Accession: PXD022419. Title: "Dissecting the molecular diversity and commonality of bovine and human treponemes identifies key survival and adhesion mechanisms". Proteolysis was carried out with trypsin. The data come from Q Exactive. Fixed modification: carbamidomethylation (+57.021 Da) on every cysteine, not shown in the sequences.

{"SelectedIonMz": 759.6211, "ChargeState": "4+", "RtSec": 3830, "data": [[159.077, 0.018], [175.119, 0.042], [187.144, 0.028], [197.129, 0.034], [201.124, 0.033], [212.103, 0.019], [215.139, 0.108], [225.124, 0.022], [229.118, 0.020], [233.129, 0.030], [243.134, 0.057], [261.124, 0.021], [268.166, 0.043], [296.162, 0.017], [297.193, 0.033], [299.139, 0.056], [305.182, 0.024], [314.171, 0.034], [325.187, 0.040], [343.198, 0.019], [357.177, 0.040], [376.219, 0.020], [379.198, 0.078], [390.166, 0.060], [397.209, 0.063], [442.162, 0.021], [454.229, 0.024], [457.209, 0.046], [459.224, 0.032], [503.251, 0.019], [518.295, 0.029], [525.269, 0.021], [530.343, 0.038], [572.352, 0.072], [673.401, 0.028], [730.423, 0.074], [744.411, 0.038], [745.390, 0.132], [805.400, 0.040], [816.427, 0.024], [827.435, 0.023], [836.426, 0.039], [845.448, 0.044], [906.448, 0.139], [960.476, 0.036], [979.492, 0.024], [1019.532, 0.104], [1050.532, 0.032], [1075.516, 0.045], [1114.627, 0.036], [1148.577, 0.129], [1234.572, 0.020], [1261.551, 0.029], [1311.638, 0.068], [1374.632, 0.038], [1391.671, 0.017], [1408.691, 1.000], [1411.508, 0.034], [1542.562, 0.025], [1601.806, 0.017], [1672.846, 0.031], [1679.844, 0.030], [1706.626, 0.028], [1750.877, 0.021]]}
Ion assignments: {"y1 +R": 175.119, "y5": 572.352, "y6 +T": 673.401, "y7 +G": 730.423, "y8 +D": 845.448, "y9 +D": 960.476, "b10": 1261.551, "b11 +L": 1374.632, "b14^2+ +LLA": 836.426, "y8-H2O": 827.435}
Peptide: LKDEYVSCEHLLLAMSDADDGTGNLLR
ID confidence: strong
Mods: only the fixed ones; Theoretical neutral mass: 3034.4376 Da; Precursor error: +5.8 ppm; Share of listed intensity explained: 12%; Bond coverage: 9 of 26; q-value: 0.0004; Source protein: Chaperone protein ClpB (clpB, A0AAE6ITN5); Measured neutral mass: 3034.455 Da; Residues whose order the peaks leave open: L1-H10, L12-A14, M15-A18, G23-L26
Another precursor seems to contribute: ELATIAGTIPYEITCDINKR (3+, m/z 760.06): b2 243.134, b3 314.171, y4 530.343, y6 805.400, y7 906.448, y8 1019.532, y9 1148.577, y10 1311.638, y11 1408.691, y14 1679.844, y15 1750.877